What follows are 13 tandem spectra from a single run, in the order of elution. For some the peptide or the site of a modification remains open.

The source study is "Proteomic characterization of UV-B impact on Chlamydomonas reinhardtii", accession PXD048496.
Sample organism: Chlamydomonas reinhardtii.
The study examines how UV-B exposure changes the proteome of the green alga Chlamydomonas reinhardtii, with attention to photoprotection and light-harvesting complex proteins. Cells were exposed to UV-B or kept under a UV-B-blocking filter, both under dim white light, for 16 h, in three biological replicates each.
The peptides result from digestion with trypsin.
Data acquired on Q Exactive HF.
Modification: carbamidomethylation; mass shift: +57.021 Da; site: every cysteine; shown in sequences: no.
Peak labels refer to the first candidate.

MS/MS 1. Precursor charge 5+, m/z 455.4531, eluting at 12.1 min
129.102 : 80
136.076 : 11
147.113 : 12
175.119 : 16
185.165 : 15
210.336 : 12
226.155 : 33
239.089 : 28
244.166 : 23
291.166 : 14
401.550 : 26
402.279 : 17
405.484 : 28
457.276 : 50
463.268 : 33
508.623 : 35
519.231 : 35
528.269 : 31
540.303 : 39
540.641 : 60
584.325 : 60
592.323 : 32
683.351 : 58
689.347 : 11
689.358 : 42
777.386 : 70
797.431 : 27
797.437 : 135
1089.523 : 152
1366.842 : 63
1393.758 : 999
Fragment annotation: y12 (1393.76), y7 (797.44), y14+++ iso1 (540.64), y10++ (584.33), y14+++ (540.30), int. PK (226.16), y8++ (463.27), y3 (402.28), y1 (175.12)
Proposed peptide: NQAEIVPKPEEIKGSNHVKR
Probability correct: 0.90
Formula: C98H165N31O31 | Explained intensity: 62% | Measured neutral mass: 2272.229 Da

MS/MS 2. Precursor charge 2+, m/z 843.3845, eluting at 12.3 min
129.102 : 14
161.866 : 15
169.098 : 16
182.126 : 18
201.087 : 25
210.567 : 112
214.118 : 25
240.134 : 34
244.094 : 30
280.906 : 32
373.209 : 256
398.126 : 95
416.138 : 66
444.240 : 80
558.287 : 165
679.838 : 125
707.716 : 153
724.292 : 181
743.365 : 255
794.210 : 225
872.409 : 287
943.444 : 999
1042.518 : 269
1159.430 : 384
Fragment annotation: y11 (943.44), y10 (872.41), y12 (1042.52), y3 (373.21), y9 (743.37), y6 (558.29), y4 (444.24), int. DGA (244.09), int. AE (201.09), int. AP (169.10), y1-H2O (129.10)
Proposed peptide: VDGDGAEVAEGGAGGAPEK
Probability correct: 0.90
Formula: C68H108N20O30 | Explained intensity: 62% | Measured neutral mass: 1684.754 Da

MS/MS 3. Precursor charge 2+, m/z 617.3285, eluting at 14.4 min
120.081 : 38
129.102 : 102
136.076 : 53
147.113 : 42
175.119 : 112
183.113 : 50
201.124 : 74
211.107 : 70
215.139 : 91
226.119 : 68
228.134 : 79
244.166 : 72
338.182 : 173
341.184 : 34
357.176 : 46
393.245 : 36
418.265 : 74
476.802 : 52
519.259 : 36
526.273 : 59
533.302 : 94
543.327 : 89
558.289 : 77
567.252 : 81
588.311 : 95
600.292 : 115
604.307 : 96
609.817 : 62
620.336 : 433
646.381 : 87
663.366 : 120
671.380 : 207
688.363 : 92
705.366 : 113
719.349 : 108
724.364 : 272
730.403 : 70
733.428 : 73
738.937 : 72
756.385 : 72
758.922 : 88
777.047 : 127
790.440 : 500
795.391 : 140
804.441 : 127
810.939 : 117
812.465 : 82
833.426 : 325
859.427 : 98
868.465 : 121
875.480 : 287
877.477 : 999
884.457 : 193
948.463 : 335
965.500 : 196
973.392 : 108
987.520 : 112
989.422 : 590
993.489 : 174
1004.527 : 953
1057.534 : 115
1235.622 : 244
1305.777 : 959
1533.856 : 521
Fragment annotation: y9 (877.48), y8 (790.44), y6 (620.34), y10-H2O (987.52), y1 (175.12), y5 (533.30), a2 (201.12), y7 (733.43), b2-H2O (211.11), b3 (357.18)
Proposed peptide: EVQSGLSSVTAR
Probability correct: 0.90
Formula: C50H88N16O20 | Explained intensity: 22% | Measured neutral mass: 1232.642 Da

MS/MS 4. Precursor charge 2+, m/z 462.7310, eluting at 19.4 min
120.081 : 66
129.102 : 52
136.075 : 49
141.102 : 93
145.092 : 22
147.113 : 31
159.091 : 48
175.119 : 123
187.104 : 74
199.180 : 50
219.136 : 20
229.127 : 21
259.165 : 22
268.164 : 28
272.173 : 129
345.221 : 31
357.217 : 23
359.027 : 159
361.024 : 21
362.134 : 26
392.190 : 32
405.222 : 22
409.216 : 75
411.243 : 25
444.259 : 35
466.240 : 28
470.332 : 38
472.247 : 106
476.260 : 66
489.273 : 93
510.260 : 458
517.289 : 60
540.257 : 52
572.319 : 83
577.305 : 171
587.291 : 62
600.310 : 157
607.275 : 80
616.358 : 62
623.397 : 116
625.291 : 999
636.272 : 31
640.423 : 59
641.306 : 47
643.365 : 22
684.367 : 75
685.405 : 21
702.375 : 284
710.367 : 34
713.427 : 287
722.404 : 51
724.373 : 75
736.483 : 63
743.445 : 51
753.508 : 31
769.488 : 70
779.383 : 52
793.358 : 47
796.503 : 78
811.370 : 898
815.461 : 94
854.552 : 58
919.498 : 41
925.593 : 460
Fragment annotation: y5 (625.29), y6 (811.37), y4 (510.26), a2 (272.17), y1 (175.12), y5-H2O (607.28), y3 (409.22), Y immonium (136.08), W immonium (159.09), y6-H2O (793.36), y3-NH3 (392.19), y2-NH3 (229.13)
Proposed peptide: IWDTYAR
Probability correct: 0.99
Formula: C43H61N11O12 | Explained intensity: 43% | Measured neutral mass: 923.447 Da

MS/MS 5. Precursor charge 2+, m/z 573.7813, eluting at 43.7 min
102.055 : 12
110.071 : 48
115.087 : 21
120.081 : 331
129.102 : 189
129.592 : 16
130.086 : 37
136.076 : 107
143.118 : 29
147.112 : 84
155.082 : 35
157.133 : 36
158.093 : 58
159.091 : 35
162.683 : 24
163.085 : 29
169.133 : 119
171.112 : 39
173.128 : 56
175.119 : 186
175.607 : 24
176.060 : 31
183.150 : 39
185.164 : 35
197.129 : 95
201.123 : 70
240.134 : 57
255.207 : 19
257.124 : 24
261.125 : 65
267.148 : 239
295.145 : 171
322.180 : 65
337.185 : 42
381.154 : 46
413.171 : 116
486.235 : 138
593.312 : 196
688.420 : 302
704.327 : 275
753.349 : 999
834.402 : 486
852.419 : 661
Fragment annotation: y6 (753.35), y7 (852.42), y7-H2O (834.40), F immonium (120.08), a2 (267.15), y1 (175.12), b2 (295.15), y1-NH3 (158.09), E immonium (102.06)
Proposed peptide: FFVFSESQR
Probability correct: 0.80
Alternative assignments: other 0.20
Measured neutral mass: 1145.548 Da

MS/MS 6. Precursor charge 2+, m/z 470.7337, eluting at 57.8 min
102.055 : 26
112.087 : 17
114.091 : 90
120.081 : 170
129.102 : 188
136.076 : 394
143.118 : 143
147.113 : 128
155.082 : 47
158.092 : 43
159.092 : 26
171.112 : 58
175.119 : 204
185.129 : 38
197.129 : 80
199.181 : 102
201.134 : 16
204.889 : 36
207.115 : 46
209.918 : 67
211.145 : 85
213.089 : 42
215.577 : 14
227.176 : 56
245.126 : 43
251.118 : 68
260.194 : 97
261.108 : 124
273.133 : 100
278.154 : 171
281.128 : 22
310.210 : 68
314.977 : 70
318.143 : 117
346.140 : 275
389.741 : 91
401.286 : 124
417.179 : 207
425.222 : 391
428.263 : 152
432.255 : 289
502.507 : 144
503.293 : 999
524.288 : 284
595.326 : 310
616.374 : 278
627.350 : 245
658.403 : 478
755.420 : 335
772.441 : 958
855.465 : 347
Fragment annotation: Y immonium (136.08), y3 (425.22), y5 (595.33), y4 (524.29), b3 (346.14), b4 (417.18), y1-H2O (129.10), y2 (278.15), F immonium (120.08), y1 (147.11), a3 (318.14), a2 (155.08)
Proposed peptide: [Gln->pyro-Glu]-QAYAVFMK
Probability correct: 0.99
Formula: C45H65N9O11S | Explained intensity: 30% | Measured neutral mass: 939.453 Da

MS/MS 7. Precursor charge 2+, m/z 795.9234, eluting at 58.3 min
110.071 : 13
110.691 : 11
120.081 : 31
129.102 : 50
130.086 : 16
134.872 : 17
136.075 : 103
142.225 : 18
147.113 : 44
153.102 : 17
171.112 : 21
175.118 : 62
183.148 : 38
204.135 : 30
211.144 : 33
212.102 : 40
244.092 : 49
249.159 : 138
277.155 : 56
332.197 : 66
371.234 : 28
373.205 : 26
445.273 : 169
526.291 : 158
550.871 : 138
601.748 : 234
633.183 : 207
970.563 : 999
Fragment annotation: y9 (970.56), y4 (445.27), int. PITDV (526.29), a2 (249.16), Y immonium (136.08), y3 (332.20), b2 (277.16), y1-H2O (129.10), int. GEG (244.09), y1 (147.11), int. PI-CO (183.15), int. PI (211.14), y2 (204.14), y1-NH3 (130.09)
Proposed peptide: LYGEGTPITDVLQGK
Probability correct: 0.90
Formula: C71H115N17O24 | Explained intensity: 69% | Measured neutral mass: 1589.832 Da

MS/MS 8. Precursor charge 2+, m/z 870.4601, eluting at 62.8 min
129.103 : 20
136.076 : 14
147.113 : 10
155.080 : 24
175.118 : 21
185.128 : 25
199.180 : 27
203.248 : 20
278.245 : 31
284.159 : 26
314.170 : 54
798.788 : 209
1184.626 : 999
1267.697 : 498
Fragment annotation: y11 (1184.63), b3 (314.17), b2 (185.13), y1 (175.12)
Proposed peptide: ALELEPDSADVLALQR
Probability correct: 0.90
Formula: C75H126N20O27 | Explained intensity: 56% | Measured neutral mass: 1738.906 Da

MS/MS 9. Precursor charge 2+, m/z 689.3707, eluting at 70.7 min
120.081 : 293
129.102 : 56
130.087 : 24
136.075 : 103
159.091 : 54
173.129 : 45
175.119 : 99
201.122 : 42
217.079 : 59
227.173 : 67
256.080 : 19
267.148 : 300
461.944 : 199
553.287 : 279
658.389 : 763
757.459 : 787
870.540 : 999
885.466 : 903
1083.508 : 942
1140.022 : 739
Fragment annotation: y7 (870.54), y6 (757.46), y5 (658.39), Y immonium (136.08), y1 (175.12), int. LL (227.17)
Proposed peptide: AGSEYLVELLQR
Probability correct: 0.90
Formula: C61H100N16O20 | Explained intensity: 42% | Measured neutral mass: 1376.727 Da

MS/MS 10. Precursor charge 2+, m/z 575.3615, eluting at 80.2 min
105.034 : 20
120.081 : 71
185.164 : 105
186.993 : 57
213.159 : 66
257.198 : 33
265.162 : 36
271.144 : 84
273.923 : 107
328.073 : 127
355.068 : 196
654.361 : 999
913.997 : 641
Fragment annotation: y5 (654.36), a2 (185.16), b2 (213.16)
Proposed peptide: VLALVPPWVR
Probability correct: 0.60
Alternative assignments: other 0.40
Measured neutral mass: 1148.708 Da

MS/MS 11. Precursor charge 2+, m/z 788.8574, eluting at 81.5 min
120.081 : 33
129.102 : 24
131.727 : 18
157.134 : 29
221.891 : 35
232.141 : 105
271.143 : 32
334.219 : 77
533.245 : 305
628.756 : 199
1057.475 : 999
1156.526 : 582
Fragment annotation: y8 (1057.48), y9 (1156.53), y4 (533.25), y2 (232.14), F immonium (120.08)
Proposed peptide: GTDFVVFYDWDGR
Probability correct: 0.90
Formula: C74H97N17O22 | Explained intensity: 83% | Measured neutral mass: 1575.700 Da

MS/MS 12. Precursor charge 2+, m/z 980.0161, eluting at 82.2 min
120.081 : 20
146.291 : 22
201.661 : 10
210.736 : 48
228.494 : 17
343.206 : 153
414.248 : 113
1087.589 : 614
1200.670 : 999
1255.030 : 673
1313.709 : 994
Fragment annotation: y11 (1200.67), y10 (1087.59), y3 (343.21), y4 (414.25), F immonium (120.08)
Proposed peptide: GGGGSTTQLLEQFGVLAPAR
Probability correct: 0.60
Alternative assignments: other 0.40
Measured neutral mass: 1958.018 Da

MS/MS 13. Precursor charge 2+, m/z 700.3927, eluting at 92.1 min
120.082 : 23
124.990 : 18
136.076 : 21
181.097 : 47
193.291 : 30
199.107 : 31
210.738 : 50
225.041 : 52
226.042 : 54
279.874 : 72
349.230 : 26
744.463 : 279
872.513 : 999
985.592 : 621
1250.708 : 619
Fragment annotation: y8 (872.51), y9 (985.59), y6 (744.46), int. PT-H2O (181.10), int. PT (199.11)
Proposed peptide: TDPTLGALLETLR
Probability correct: 0.90
Formula: C61H106N16O21 | Explained intensity: 67% | Measured neutral mass: 1398.771 Da